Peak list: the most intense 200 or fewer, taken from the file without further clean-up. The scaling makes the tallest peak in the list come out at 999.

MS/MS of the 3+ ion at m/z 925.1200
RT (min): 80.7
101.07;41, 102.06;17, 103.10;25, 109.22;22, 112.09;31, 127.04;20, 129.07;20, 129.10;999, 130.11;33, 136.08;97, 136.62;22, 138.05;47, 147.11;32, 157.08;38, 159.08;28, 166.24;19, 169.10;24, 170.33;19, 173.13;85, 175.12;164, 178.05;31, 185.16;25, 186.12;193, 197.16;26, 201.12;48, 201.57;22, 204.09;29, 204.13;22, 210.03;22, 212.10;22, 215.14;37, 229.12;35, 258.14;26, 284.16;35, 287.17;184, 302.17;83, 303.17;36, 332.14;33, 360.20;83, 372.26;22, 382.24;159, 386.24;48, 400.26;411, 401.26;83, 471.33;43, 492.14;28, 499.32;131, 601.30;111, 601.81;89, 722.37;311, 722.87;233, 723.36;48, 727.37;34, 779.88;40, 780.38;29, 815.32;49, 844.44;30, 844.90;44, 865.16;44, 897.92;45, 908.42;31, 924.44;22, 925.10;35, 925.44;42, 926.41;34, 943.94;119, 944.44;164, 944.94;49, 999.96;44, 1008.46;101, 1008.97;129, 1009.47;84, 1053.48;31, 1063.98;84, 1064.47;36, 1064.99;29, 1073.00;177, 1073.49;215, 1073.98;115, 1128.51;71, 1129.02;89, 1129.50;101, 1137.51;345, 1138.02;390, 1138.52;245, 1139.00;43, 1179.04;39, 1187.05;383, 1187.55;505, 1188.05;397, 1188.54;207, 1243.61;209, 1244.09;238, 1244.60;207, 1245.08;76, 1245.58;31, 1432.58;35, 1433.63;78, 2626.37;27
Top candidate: TGKIVEEEAQEDLEGLRGSQNEGAGR with an M+1 precursor, 0.90
Molecular formula: C112H186N36O46
Calculated mass: 2771.3322 Da
Protein match: Apolipoprotein B receptor (APOBR, Q0VD83)
Protein positions: 55-80
Organism: Homo sapiens
Observed mass: 2772.338 Da (M+1 peak)
Residues whose order the peaks leave open: T1-G2, Q10-E11, L13-E14, G15-E22, G23-G25
Fragment assignments: 1187.55: y22++ M+1; 400.26: b4; 1188.05: y22++ M+2; 1138.02: y21++ M+1; 1187.05: y22++; 1137.51: y21++; 722.37: y14++; 1138.52: y21++ M+2; 722.87: y14++ M+1; 1073.49: y20++ M+1; 1243.61: y23++; 186.12: GK internal; 287.17: b3; 1073.00: y20++; 175.12: y1; 944.44: y18++ M+1; 382.24: b4-H2O; 499.32: b5; 1008.97: y19++ M+1; 943.94: y18++; 601.30: y12++; 1008.46: y19++; 601.81: y12++ M+1; 1129.02: y21-H2O++ M+1; 1009.47: y19++ M+2; 1063.98: y20-H2O++; 401.26: b4 M+1; 360.20: y4; 1128.51: y21-H2O++; 944.94: y18++ M+2; 201.12: VE-CO internal; 723.36: y14++ M+2; 999.96: y19-NH3++; 471.33: a5; 101.07: imm. Q; 779.88: y15++; 1064.47: y20-H2O++ M+1; 229.12: VE internal; 112.09: imm. R-NH3; 908.42: y17++; 780.38: y15++ M+1; 159.08: b2; 372.26: a4; 129.07: GA internal; 102.06: imm. E

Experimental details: Sample organism: Homo sapiens. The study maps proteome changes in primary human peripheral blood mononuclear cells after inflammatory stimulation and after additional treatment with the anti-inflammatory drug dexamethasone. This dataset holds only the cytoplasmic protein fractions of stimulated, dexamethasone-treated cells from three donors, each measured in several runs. Experimental condition: material: peripheral blood mononuclear cells; treatment: inflammatory stimulation plus dexamethasone; extract: cytoplasmic proteins. Protease for the digest: trypsin. Ions fragmented via HCD.